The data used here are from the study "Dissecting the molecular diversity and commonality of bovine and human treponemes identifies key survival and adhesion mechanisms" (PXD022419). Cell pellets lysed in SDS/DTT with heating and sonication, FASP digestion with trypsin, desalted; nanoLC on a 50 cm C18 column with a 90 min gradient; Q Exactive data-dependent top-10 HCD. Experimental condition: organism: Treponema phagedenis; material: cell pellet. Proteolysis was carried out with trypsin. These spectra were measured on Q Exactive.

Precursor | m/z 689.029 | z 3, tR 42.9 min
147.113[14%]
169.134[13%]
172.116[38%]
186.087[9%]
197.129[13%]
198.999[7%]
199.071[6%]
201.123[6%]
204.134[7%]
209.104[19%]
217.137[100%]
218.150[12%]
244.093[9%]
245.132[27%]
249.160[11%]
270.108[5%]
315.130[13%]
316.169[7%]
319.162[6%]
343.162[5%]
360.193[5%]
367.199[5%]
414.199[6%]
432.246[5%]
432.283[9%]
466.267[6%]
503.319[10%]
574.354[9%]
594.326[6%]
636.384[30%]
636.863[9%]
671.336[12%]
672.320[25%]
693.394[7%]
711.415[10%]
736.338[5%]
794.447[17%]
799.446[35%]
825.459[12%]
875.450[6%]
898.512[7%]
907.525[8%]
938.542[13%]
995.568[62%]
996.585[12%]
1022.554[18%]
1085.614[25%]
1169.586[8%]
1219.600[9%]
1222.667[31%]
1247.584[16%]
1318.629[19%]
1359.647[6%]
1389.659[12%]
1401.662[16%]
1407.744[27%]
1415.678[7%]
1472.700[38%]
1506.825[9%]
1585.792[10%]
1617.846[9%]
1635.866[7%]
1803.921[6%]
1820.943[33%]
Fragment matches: y1 +K = 147.113, y2 +A = 218.150, y4 +TI = 432.283, y5 +A = 503.319, y6 +A = 574.354, y7 +H = 711.415, y8 +N = 825.459, y9 +I = 938.542, y10 +F = 1085.614, y11 +H = 1222.667, y13 +NA = 1407.744, y14 +V = 1506.825, y15 +E = 1635.866, y16^2+ +N = 875.450, y17 +A = 1820.943, b2 +ML = 245.132, b3 +A = 316.169, y2-17 = 201.123, y15-18 = 1617.846, y17-17 = 1803.921, a2 = 217.137, internal AN = 186.087, internal AH = 209.104, internal NE = 244.093, internal ANE = 315.130, internal NEV = 343.162, internal ANEV = 414.199
Assignment: MLANEVNAHFINHAATIAK (very high, 99%)
PTMs: none | Calculated monoisotopic mass: 2064.0575 Da | Protein: Cache domain protein (TPHV1_210084, A0A0B7GYV9) | Residues: 53-71 | Observed mass: 2064.065 Da | Residues the ladder does not order: M1-L2, N7-A8, T16-I17
Probable co-eluting peptide: GNNADITVQVGYK (2+), giving y3 = 367.199, y4 = 466.267, y5 = 594.326, y6 = 693.394, y7 = 794.447, y8 = 907.525, y9 = 1022.554